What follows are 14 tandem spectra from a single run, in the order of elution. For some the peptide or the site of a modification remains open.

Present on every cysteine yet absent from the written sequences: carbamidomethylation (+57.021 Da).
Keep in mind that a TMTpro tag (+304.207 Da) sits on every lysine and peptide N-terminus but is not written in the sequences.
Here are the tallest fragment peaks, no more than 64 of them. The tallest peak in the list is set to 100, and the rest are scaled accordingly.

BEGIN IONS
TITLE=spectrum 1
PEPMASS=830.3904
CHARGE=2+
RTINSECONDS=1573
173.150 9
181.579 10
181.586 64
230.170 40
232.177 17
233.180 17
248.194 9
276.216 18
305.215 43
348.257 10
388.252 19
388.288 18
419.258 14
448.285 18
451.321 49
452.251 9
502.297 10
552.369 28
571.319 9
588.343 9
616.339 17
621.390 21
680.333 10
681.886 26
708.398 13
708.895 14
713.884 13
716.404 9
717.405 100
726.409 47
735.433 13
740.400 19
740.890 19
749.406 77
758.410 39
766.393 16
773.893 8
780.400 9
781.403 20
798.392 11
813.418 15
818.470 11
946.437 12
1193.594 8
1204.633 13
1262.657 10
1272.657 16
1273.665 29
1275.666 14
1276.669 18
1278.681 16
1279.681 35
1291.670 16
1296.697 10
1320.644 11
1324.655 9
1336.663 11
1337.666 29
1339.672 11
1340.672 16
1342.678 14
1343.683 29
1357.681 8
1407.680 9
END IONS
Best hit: M[Oxidation]NNM[Oxidation]NS[Phospho]TK
Assignment confidence: 90%
Also possible: nothing close
Peak annotations: 451.321 [y1] | 552.369 [y2] | 452.251 [b1] | 680.333 [b3] | 621.390 [y3-H3PO4] | 735.433 [y4-H3PO4] | 502.297 [b2-CH4SO] | 616.339 [b3-CH4SO] | 781.403 [precursor-H3PO4++] | 798.392 [precursor-CH4SO++] | 305.215 [whole tag]

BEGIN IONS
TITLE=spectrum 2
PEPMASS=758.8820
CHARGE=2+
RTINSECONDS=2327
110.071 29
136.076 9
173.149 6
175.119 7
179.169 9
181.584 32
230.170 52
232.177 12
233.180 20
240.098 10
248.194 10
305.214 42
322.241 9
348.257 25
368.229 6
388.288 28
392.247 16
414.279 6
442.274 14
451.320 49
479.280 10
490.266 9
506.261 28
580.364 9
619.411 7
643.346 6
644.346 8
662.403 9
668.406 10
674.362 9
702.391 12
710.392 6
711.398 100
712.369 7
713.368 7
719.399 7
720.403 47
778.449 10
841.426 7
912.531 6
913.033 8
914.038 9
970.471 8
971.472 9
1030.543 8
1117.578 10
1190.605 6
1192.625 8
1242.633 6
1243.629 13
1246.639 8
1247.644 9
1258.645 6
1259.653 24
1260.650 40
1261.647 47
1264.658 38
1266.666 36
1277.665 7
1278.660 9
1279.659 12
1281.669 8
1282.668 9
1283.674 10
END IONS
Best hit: SSYS[Phospho]QEK
Assignment confidence: 20%
Also possible: SSY[Phospho]SQEK - 15%
Positional isomers that this scan does not fully resolve.
Peak annotations, assuming the first: 451.320 [y1] | 580.364 [y2] | 392.247 [b1] | 479.280 [b2] | 136.076 [immonium Y] | 305.214 [whole tag]

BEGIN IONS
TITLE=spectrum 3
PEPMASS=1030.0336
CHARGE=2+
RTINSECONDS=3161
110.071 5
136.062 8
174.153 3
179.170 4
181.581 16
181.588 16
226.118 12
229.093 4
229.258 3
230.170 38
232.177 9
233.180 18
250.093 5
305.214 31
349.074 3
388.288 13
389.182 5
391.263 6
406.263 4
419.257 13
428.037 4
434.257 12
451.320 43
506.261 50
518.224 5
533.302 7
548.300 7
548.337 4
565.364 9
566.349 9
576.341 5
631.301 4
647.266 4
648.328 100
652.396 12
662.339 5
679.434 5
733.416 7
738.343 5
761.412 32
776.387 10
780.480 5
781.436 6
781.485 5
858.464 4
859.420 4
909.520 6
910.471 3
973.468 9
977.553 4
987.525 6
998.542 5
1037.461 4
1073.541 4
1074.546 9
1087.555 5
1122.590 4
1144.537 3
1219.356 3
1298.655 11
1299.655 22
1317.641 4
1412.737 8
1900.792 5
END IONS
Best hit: NNDLPQYEESNK
Assignment confidence: 99%
Also possible: nothing close
Peak annotations: 451.320 [y1] | 565.364 [y2] | 652.396 [y3] | 781.436 [y4] | 1073.541 [y6] | 1298.655 [y8] | 419.257 [b1] | 533.302 [b2] | 648.328 [b3] | 761.412 [b4] | 858.464 [b5] | 548.337 [y2-NH3] | 631.301 [b3-NH3] | 391.263 [a1] | 733.416 [a4] | 389.182 [int PQY] | 518.224 [int PQYE] | 647.266 [int PQYEE] | 305.214 [whole tag]

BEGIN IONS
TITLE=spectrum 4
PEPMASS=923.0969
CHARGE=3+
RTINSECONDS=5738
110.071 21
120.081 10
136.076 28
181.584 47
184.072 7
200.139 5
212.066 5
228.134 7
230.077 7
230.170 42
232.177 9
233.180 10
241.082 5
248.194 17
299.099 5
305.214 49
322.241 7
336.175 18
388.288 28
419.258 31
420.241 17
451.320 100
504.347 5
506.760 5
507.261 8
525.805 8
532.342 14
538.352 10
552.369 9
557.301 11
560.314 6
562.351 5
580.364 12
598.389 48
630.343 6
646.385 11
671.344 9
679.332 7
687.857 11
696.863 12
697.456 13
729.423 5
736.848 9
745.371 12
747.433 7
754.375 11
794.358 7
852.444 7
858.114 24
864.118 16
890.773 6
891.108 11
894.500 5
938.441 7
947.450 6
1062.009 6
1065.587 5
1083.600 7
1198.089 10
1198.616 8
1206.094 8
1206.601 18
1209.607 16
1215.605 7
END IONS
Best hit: no reliable match

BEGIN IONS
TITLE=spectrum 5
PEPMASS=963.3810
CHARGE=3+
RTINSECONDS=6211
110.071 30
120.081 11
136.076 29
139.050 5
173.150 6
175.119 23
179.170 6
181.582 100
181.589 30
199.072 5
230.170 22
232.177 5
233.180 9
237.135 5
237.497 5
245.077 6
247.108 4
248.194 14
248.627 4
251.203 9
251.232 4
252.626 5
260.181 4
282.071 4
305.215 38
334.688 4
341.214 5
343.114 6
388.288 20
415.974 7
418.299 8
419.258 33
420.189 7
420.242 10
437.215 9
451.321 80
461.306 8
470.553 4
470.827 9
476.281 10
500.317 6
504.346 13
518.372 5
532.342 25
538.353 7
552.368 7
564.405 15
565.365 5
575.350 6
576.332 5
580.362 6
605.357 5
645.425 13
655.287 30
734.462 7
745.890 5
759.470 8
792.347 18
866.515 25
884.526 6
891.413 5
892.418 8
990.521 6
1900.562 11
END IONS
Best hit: NILNDDGS[Phospho]S[Phospho]DGNDTDVHSMFDR
Assignment confidence: 60%
Also possible: NILNDDGS[Phospho]SDGNDT[Phospho]DVHSMFDR - 10%; NILNDDGSS[Phospho]DGNDT[Phospho]DVHSMFDR - 10%
Positional isomers that this scan does not fully resolve.
Peak annotations, assuming the first: 175.119 [y1] | 437.215 [y3] | 655.287 [y5] | 792.347 [y6] | 891.413 [y7] | 419.258 [b1] | 532.342 [b2] | 645.425 [b3] | 759.470 [b4] | 420.189 [y3-NH3] | 504.346 [a2] | 110.071 [immonium H] | 120.081 [immonium F] | 305.215 [whole tag]

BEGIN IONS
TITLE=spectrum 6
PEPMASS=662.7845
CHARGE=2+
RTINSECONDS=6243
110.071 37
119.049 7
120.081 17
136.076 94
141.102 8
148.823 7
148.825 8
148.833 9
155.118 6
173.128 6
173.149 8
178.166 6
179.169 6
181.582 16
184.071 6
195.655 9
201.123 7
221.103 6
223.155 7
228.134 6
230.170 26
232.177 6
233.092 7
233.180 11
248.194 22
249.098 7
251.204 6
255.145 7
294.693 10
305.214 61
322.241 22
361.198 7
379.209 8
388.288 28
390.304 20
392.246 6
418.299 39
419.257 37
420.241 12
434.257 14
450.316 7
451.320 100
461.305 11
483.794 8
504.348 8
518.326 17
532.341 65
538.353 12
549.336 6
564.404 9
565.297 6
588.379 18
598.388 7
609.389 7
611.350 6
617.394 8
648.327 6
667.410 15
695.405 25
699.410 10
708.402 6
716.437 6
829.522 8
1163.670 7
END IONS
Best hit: none found

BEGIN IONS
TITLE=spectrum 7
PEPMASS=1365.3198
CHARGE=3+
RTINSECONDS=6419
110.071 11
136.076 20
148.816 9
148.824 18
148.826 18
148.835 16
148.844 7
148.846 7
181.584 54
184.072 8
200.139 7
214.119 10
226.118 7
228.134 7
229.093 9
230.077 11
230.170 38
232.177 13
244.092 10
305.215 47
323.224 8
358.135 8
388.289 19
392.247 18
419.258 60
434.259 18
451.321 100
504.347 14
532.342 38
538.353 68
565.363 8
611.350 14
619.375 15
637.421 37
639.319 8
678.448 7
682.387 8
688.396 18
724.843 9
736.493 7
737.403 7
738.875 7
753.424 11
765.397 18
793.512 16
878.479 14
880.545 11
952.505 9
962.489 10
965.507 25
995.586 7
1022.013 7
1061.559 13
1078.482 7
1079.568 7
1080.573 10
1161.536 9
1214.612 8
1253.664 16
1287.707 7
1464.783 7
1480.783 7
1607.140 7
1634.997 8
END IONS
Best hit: none found

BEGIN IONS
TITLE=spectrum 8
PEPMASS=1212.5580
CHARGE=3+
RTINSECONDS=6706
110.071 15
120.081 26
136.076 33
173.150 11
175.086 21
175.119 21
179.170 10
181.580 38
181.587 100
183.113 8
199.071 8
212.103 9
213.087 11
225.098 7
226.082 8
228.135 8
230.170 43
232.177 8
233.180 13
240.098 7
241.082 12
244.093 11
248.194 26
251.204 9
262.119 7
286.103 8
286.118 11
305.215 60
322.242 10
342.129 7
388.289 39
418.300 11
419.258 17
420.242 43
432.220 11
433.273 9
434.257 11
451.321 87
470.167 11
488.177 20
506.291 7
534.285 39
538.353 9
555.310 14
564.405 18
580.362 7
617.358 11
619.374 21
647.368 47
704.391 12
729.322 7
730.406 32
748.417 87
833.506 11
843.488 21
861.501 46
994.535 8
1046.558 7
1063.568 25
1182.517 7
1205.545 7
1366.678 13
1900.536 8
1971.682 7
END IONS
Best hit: not identified

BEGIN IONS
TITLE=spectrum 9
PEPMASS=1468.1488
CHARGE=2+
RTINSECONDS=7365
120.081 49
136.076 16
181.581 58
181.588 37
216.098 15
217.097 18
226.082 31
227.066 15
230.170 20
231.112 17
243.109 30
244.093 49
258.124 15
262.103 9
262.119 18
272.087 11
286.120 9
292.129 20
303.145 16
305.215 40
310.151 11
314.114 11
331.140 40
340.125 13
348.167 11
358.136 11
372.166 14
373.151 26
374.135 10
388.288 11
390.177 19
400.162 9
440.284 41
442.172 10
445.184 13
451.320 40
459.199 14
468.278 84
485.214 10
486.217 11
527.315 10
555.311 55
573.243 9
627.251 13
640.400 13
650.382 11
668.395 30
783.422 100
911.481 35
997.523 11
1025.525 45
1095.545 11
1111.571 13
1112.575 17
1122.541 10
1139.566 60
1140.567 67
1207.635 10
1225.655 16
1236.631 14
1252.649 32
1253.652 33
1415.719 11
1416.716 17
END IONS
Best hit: no peptide assigned

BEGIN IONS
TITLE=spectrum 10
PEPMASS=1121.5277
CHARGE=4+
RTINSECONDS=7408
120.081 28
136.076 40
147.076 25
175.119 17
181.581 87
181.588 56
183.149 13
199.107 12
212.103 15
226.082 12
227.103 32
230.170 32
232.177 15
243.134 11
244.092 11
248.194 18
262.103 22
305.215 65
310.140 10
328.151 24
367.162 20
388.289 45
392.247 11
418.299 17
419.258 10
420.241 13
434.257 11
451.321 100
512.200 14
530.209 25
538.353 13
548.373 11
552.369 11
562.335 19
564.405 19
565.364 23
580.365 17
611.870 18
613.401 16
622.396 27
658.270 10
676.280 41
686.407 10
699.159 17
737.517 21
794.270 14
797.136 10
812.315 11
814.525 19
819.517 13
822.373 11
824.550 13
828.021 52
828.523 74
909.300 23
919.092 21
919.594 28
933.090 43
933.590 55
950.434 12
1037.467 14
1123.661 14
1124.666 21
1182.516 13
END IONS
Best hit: no reliable match

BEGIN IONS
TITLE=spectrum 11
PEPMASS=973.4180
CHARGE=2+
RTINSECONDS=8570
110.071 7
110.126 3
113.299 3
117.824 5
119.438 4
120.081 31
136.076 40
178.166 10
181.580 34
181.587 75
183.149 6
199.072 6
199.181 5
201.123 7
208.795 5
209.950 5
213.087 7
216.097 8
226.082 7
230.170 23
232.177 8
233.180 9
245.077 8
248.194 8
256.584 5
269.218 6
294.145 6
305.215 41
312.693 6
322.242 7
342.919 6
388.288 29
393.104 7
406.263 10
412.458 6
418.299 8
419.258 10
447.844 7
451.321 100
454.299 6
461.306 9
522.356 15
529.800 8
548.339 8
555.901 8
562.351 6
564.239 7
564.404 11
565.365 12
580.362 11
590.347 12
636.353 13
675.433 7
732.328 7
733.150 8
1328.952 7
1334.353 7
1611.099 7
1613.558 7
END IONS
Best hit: not identified

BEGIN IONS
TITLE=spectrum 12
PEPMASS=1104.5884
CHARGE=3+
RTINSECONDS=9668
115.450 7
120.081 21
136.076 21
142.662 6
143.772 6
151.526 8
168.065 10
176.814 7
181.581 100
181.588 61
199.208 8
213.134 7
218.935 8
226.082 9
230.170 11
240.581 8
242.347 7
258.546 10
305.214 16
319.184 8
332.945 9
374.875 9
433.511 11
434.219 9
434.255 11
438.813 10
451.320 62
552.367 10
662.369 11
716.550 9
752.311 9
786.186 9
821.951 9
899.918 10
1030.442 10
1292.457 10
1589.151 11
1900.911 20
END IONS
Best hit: not identified

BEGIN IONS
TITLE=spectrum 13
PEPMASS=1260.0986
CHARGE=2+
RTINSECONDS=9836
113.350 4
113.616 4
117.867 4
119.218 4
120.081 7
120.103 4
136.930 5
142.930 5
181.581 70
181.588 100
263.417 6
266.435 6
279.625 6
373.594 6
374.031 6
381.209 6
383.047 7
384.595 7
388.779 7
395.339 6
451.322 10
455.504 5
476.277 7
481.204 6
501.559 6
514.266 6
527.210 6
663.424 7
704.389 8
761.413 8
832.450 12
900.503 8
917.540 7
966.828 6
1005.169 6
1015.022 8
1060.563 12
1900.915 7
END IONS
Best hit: GNVEGAIDFLLLDES[Phospho]NVNES
Assignment confidence: 75%
Also possible: nothing close
Peak annotations: 476.277 [b2] | 704.389 [b4] | 761.413 [b5] | 832.450 [b6] | 1060.563 [b8] | 120.081 [immonium F]

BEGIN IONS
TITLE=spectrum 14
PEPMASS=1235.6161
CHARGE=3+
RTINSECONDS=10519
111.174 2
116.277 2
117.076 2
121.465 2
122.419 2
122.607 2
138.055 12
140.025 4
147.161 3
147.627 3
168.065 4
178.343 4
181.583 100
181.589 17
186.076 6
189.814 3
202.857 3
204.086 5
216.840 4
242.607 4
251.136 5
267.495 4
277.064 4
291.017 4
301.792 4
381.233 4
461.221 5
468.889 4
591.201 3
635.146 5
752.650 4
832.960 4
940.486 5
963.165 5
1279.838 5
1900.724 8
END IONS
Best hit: no confident match

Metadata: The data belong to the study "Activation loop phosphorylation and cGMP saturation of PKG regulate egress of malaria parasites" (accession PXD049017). Organism(s): Plasmodium falciparum 3D7. Sample conditions: strain: 3D7; material: schizonts; treatment: compound 2 for 2 h then washout for 15 min; extract: phosphopeptides (SMOAC TiO2 and Fe-NTA), high pH reversed-phase fraction; tmt mix: PKG-GFP control, pkg T695A and pkg T695E lines (rapamycin treated), 3 biological x 2 technical replicates; fraction: 4. The protease here was trypsin. Run on Orbitrap Eclipse, fragmented with HCD.